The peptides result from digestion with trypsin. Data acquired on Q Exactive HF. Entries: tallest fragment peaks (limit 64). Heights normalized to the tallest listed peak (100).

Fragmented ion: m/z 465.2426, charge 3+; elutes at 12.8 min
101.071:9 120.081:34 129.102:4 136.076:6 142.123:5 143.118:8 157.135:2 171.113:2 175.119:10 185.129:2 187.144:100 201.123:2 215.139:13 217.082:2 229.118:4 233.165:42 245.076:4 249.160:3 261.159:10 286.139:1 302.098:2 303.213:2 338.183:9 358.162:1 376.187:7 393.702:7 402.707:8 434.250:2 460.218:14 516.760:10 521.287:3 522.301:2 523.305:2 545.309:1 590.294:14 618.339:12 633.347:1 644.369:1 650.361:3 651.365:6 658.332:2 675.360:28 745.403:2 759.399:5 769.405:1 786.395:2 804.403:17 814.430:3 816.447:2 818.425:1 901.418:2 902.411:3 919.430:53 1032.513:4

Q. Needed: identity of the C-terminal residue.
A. R, that is, arginine.

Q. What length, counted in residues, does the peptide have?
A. Residue count: 12.

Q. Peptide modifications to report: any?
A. Nope.

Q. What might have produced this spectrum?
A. TIFIDEGPSMKR
Probability: 99%
Competing matches: none close

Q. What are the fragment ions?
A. 120.08 -> immonium F, 175.12 -> y1, 187.14 -> a2, 201.12 -> internal ID-CO, 215.14 -> b2, 217.08 -> internal DE-CO, 229.12 -> internal ID, 233.17 -> internal IF-CO, 245.08 -> internal DE, 261.16 -> internal IF, 302.10 -> internal DEG, 303.21 -> y2, 338.18 -> y6++, 358.16 -> internal IDE, 376.19 -> internal FID, 393.70 -> y7-H2O++, 402.71 -> y7++, 434.25 -> y3, 460.22 -> y8++, 516.76 -> y9++, 521.29 -> y4, 590.29 -> y10++, 618.34 -> y5, 658.33 -> y6-NH3, 675.36 -> y6, 786.40 -> y7-H2O, 804.40 -> y7, 901.42 -> y8-H2O, 902.41 -> y8-NH3, 919.43 -> y8, 1032.51 -> y9